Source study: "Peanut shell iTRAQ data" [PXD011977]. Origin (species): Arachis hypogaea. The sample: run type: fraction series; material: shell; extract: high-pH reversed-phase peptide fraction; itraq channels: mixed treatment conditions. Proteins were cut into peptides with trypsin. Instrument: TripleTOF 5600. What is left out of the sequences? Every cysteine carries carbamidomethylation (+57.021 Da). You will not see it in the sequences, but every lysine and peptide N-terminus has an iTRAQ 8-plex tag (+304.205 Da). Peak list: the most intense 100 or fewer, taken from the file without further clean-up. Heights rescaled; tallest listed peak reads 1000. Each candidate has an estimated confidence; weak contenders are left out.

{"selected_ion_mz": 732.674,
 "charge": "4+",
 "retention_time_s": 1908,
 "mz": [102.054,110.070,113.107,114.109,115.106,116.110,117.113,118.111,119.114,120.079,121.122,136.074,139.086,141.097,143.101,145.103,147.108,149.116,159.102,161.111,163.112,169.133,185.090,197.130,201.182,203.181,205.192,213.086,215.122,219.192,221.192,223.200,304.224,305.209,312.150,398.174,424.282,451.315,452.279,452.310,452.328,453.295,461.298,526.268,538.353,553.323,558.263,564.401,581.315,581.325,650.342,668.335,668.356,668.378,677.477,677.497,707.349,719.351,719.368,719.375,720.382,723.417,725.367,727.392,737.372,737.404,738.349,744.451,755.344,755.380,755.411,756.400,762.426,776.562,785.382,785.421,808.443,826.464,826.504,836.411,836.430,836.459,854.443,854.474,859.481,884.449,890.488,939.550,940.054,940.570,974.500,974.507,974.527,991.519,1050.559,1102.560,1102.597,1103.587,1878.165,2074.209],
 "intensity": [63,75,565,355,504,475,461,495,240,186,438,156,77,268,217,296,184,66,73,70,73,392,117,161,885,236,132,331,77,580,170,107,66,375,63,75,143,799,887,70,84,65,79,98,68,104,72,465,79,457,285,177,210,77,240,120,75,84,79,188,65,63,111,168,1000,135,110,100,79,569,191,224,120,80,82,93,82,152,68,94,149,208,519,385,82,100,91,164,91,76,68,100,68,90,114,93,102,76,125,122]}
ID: FESSVPVPDVKDDQVLIK
Confidence: very high
PTMs: only the fixed ones
Molecular formula: C112[13C]21H219N30[15N]3O39
Calculated mass: 2926.6784 Da
Share of listed intensity explained: 53%
Bonds covered: 10 of 17
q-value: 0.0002
Protein match: Enoyl reductase (ER) domain-containing protein (Ahy_A06g029967, A0A445CUR8)
Position in protein: 26-43
Species: Arachis hypogaea
Order not fixed by the main ion series: P6-V7, P8-Q14
Labelled peaks:
mz,ion
451.32,y1+
564.40,y2+
677.48,y3+
776.56,y4+
939.55,y11++
2074.21,y13+
452.28,b1+
581.33,b2+
668.36,b3+
755.38,b4+
854.44,b5+
1050.56,b7+
650.34,b3-H2O+
737.37,b4-H2O+
836.46,b5-H2O+
424.28,a1+
553.32,a2+
312.15,internal VPD
744.45,internal PDVK
762.43,internal DVKD
940.57,internal PVPDVK
974.50,internal PDVKDD
102.05,imm. E
305.21,intact tag
113.11,tag reporter
114.11,tag reporter
115.11,tag reporter
116.11,tag reporter
117.11,tag reporter
118.11,tag reporter
119.11,tag reporter
121.12,tag reporter
940.05,y11++ iso1